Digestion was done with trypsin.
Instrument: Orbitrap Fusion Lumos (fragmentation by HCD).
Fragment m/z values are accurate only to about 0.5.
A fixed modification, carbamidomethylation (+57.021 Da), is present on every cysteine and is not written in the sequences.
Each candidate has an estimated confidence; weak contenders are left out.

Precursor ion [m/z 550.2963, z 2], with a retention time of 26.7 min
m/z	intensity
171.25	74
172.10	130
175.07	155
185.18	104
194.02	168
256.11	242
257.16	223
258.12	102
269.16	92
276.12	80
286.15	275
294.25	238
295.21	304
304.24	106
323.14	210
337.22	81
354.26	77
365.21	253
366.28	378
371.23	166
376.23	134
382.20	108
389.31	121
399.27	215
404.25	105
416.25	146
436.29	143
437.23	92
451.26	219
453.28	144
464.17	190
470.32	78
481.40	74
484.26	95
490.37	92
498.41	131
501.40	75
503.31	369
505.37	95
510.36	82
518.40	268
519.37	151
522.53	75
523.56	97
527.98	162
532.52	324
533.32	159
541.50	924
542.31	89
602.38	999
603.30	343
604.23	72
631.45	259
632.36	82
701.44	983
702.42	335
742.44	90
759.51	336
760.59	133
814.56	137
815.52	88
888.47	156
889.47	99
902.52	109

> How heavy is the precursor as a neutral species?
1098.578 Da, obtained as 2 × (m/z − 1.00728).

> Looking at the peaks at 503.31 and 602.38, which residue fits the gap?
The observed gap, 99.07, agrees with the residue mass of valine (V), 99.07.

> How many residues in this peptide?
11 amino acid residues.

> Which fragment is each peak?
- 172.10: b2
- 175.07: y1
- 269.16: b3-NH3
- 286.15: b3
- 371.23: a4
- 382.20: b4-NH3
- 399.27: b4
- 416.25: y4
- 470.32: a5
- 481.40: b5-NH3
- 498.41: b5
- 503.31: y5
- 541.50: parent-H2O++
- 602.38: y6
- 603.30: y6 iso1
- 701.44: y7
- 702.42: y7 iso1
- 814.56: y8
- 815.52: y8 iso1

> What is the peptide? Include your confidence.
GNNLVVSPSGR
Conf.: 99%

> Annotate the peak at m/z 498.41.
m/z 498.41: b5, the first 5 residues (GNNLV), charge 1+.

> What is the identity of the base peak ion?
The ion at m/z 602.38 is y6, corresponding to the last 6 residues (VSPSGR), charge 1+.

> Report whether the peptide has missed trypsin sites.
No site was missed.